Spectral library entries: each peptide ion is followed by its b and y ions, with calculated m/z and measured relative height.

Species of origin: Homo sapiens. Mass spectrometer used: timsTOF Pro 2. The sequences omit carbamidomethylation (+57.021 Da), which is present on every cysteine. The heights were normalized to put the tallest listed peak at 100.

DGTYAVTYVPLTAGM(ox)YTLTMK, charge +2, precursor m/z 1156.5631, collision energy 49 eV
Peak: 274.103 / 100 = b3
Peak: 508.204 / 63 = b5
Peak: 593.333 / 57 = y5
Peak: 607.272 / 94 = b6
Peak: 708.320 / 51 = b7
Peak: 871.383 / 82 = b8
Peak: 960.453 / 49 = y8
Peak: 970.452 / 36 = b9
Peak: 1031.490 / 46 = y9
Peak: 1132.538 / 46 = y10
Peak: 1342.675 / 63 = y12
Peak: 1604.806 / 32 = y14

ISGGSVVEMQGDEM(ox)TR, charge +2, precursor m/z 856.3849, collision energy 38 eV
Peak: 276.167 / 46 = y2
Peak: 423.202 / 57 = y3
Peak: 501.267 / 41 = b6
Peak: 600.335 / 100 = b7
Peak: 724.293 / 33 = y6
Peak: 729.378 / 68 = b8
Peak: 852.352 / 68 = y7
Peak: 860.418 / 52 = b9
Peak: 983.392 / 53 = y8
Peak: 988.477 / 55 = b10
Peak: 1112.435 / 35 = y9
Peak: 1160.525 / 46 = b12
Peak: 1211.503 / 34 = y10

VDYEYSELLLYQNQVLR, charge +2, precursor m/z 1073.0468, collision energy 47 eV
Peak: 288.203 / 74 = y2
Peak: 378.166 / 61 = b3
Peak: 387.271 / 85 = y3
Peak: 507.209 / 100 = b4
Peak: 515.330 / 34 = y4
Peak: 629.373 / 54 = y5
Peak: 670.272 / 46 = b5
Peak: 757.304 / 21 = b6
Peak: 757.432 / 33 = y6
Peak: 886.346 / 41 = b7
Peak: 920.495 / 13 = y7
Peak: 999.431 / 50 = b8
Peak: 1033.579 / 79 = y8
Peak: 1112.515 / 27 = b9
Peak: 1146.663 / 35 = y9
Peak: 1225.599 / 56 = b10
Peak: 1259.747 / 34 = y10
Peak: 1388.662 / 47 = b11
Peak: 1388.790 / 41 = y11
Peak: 1475.822 / 5 = y12

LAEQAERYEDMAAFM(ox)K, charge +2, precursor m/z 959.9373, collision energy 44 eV
Peak: 294.148 / 100 = y2
Peak: 441.217 / 90 = y3
Peak: 583.291 / 70 = y5
Peak: 714.331 / 96 = y6
Peak: 961.474 / 33 = b8
Peak: 1205.543 / 54 = b10
Peak: 1478.658 / 69 = b13

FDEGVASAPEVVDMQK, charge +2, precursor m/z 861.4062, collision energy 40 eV
Peak: 263.103 / 65 = b2
Peak: 392.145 / 50 = b3
Peak: 449.167 / 42 = b4
Peak: 521.239 / 56 = y4
Peak: 548.235 / 88 = b5
Peak: 619.272 / 68 = b6
Peak: 620.307 / 100 = y5
Peak: 706.304 / 50 = b7
Peak: 719.376 / 16 = y6
Peak: 777.341 / 26 = b8
Peak: 945.471 / 87 = y8
Peak: 1016.508 / 20 = y9
Peak: 1103.540 / 62 = y10
Peak: 1174.577 / 67 = y11
Peak: 1201.573 / 12 = b12
Peak: 1273.646 / 24 = y12
Peak: 1316.600 / 52 = b13
Peak: 1330.667 / 4 = y13
Peak: 1459.710 / 20 = y14

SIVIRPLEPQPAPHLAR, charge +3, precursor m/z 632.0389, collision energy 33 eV
Peak: 300.192 / 41 = b3
Peak: 359.240 / 32 = y3
Peak: 381.224 / 52 = y7^2
Peak: 413.276 / 47 = b4
Peak: 454.782 / 51 = b8^2
Peak: 493.780 / 62 = y9^2
Peak: 496.299 / 50 = y4
Peak: 567.338 / 47 = b10^2
Peak: 569.377 / 34 = b5
Peak: 593.352 / 49 = y5
Peak: 615.864 / 37 = b11^2
Peak: 651.382 / 39 = b12^2
Peak: 664.389 / 42 = y6
Peak: 741.420 / 26 = y13^2
Peak: 761.442 / 100 = y7
Peak: 779.514 / 35 = b7
Peak: 797.962 / 24 = y14^2
Peak: 847.497 / 66 = y15^2
Peak: 889.500 / 25 = y8
Peak: 908.556 / 36 = b8
Peak: 986.553 / 21 = y9
Peak: 1005.609 / 25 = b9
Peak: 1133.668 / 73 = b10
Peak: 1301.758 / 3 = b12

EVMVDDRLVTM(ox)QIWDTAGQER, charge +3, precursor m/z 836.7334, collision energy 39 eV
Peak: 229.118 / 69 = b2
Peak: 489.242 / 84 = y4
Peak: 538.262 / 76 = y9^2
Peak: 661.326 / 61 = y6
Peak: 717.342 / 100 = b12^2
Peak: 726.333 / 49 = y12^2
Peak: 776.353 / 32 = y7
Peak: 910.460 / 61 = y15^2
Peak: 962.433 / 34 = y8
Peak: 1025.487 / 44 = y17^2
Peak: 1057.535 / 57 = b9
Peak: 1075.517 / 75 = y9
Peak: 1140.541 / 49 = y19^2